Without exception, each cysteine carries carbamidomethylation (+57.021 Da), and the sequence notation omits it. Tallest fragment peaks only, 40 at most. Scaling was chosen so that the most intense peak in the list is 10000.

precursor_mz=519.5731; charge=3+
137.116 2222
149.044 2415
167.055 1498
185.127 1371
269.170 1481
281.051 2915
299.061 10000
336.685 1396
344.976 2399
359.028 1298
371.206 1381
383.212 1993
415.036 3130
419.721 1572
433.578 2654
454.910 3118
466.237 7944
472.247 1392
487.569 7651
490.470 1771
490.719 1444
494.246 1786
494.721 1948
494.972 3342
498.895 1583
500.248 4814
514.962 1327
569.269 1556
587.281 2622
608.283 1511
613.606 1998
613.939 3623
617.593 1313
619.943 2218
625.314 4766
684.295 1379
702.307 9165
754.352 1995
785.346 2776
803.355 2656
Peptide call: R(+10)FGESDTENQNNK(+8)
Reliability: 0.99
Next best: none
Theoretical neutral mass: 1555.6982 Da | Precursor mass error: -0.5 ppm | Intensity explained: 38% | Organism: Homo sapiens | Observed mass: 1555.697 Da | Stretches of unproven order: R1-G3, N9-Q10, N12-K13
Ions assigned: 702.307 b6; 500.248 b4; 625.314 y5; 785.346 b7-H2O; 803.355 b7; 587.281 b5; 137.116 y1-H2O; 754.352 y6; 383.212 y3; 494.246 y4-NH3; 569.269 b5-H2O; 608.283 y5-NH3; 269.170 y2; 472.247 a4; 371.206 b3; 684.295 b6-H2O

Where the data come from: Sampled organism(s): Homo sapiens. Acquired on Orbitrap Fusion.